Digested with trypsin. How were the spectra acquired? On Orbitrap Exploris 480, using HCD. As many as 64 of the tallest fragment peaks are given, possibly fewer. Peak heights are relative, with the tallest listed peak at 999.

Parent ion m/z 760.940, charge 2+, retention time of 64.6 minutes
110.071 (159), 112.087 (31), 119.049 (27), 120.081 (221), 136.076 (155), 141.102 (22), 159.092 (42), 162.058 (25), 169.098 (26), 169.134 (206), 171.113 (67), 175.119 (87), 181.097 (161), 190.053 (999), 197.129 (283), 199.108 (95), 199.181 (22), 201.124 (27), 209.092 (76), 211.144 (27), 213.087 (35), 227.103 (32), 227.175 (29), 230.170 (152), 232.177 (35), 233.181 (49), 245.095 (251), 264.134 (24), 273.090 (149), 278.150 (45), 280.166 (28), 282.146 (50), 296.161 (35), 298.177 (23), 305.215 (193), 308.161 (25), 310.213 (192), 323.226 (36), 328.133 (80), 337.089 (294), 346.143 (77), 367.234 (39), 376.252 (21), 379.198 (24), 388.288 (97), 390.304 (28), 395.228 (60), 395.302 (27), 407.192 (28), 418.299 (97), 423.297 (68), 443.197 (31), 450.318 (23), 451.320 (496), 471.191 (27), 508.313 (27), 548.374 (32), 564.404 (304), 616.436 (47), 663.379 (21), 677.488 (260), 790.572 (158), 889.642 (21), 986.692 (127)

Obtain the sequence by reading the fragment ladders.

For the precursor at m/z 760.940 in charge state 2+, the neutral mass is 1519.865 Da.

y series, C-terminal end first, starting from the mass of water plus a proton (19.018):
y1 451.320: +432.302 = K(+304.21)
y2 564.404: +113.084 = L/I
y3 677.488: +113.084 = L/I
y4 790.572: +113.084 = L/I
y5 889.642: +99.070 = V
y6 986.692: +97.050 = P
MH+ exceeds the last y ion by 534.18, corresponding to a gap (residues unknown)

b ions, from the N-terminus, starting at a proton (1.007):
b1 190.053: +189.046 = M(+15.99) with the terminal +42.01
b2 337.089: +147.036 = M(+15.99)

Joining the ladders at b 337.089 and y 986.692: 198.10 = a gap, perhaps P + T

Partial sequence: [Acetyl]-M[Oxidation]M[Oxidation][198.10]PVLLLK[TMTpro]. Mass does not tell L from I, so L stands for either.

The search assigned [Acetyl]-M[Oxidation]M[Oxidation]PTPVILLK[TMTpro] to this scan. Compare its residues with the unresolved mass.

The gap of 198.10 is PT, calculated 198.100.
Peptide mass: 1519.868 Da (calculated).

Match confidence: 99%
Ion assignments:
451.320,y1
564.404,y2
677.488,y3
790.572,y4
889.642,y5
986.692,y6
190.053,b1
337.089,b2
273.090,b2-CH4SO
471.191,b4-CH4SO
162.058,a1
169.134,PV-CO internal
171.113,PT-CO internal
181.097,PT-H2O internal
197.129,PV internal
199.108,PT internal
199.181,IL-CO internal
227.175,IL internal
245.095,M[Oxidation]P internal
278.150,PTP-H2O internal
280.166,TPV-H2O internal
296.161,PTP internal
298.177,TPV internal
310.213,PVI internal
328.133,M[Oxidation]PT-H2O internal
346.143,M[Oxidation]PT internal
395.228,PTPV internal
423.297,PVIL internal
443.197,M[Oxidation]PTP internal
508.313,PTPVI internal
305.215,cleaved tag